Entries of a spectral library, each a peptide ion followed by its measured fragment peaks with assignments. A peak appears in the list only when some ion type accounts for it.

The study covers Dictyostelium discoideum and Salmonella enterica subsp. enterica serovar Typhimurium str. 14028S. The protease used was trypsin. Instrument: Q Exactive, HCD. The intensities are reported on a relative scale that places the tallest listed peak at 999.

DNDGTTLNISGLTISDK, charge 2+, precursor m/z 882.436
129.102 213 y1-H2O+
130.086 66 y1-NH3+
147.112 264 y1+
187.144 160 int(TL-CO)
197.128 53 int(TL-H2O)
200.138 56 int(LN-CO)
201.124 65 int(IS)
212.065 62 b2-H2O+
213.049 62 b2-NH3+
215.139 148 int(TL)
228.134 89 int(LN)
230.075 301 b2+
256.092 53 int(DGT-H2O)
258.144 65 int(ISG)
262.142 53 y2+
274.101 56 int(DGT)
328.074 64 b3-NH3+
345.102 100 b3+
349.171 647 y3+
359.190 163 int(SGLT)
385.099 80 b4-NH3+
402.126 53 b4+
462.252 283 y4+
503.167 80 b5+
563.302 451 y5+
586.210 156 b6-H2O+
699.297 51 b7-H2O+
700.274 55 b7-NH3+
733.404 369 y7+
820.439 999 y8+
933.518 435 y9+
1030.547 90 y10-NH3+
1047.561 767 y10+
1160.643 315 y11+
1261.699 308 y12+
Confidence in the match: firm

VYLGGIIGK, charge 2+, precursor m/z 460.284
129.102 203 y1-H2O+
130.086 156 y1-NH3+
136.075 999 immonium Y
143.117 336 int(LG-CO)
147.112 210 y1+
171.112 26 int(LG)
186.123 22 y2-H2O+
204.133 241 y2+
228.133 235 int(LGG)
235.143 805 a2+
263.138 239 b2+
317.217 258 y3+
341.217 230 int(LGGI)
391.193 21 int(YLGG)
487.319 31 y5+
544.343 311 y6+
657.427 490 y7+
820.488 137 y8+
Confidence in the match: firm

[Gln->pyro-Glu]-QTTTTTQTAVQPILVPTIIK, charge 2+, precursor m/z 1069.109
129.102 20 y1-H2O+
147.112 25 y1+
185.091 108 a2+
211.144 43 int(PI)
212.102 23 int(TQ-H2O)
213.086 21 b2+
230.112 57 int(TQ)
260.196 99 y2+
294.179 61 int(PTI-H2O)
312.190 104 int(PTI)
313.149 61 int(TTQ-H2O)
314.133 20 b3+
324.226 97 int(PIL)
331.159 65 int(TTQ)
339.200 40 int(QPI)
373.279 47 y3+
397.169 154 b4-H2O+
415.183 89 b4+
423.294 69 int(PILV)
425.274 61 int(PTII)
498.217 360 b5-H2O+
516.227 64 b5+
553.368 44 y5-H2O+
571.379 999 y5+
599.265 379 b6-H2O+
617.275 23 b6+
670.446 166 y6+
727.319 44 b7-H2O+
783.529 98 y7+
828.369 289 b8-H2O+
829.358 57 b8-NH3+
846.377 164 b8+
899.406 217 b9-H2O+
900.396 43 b9-NH3+
917.410 23 b9+
993.666 555 y9+
998.468 25 b10-H2O+
1016.481 44 b10+
1103.706 46 y10-H2O+
1104.708 153 y10-NH3+
1121.721 149 y10+
1220.793 214 y11+
1291.822 108 y12+
1392.884 112 y13+
1520.934 28 y14+
Confidence in the match: firm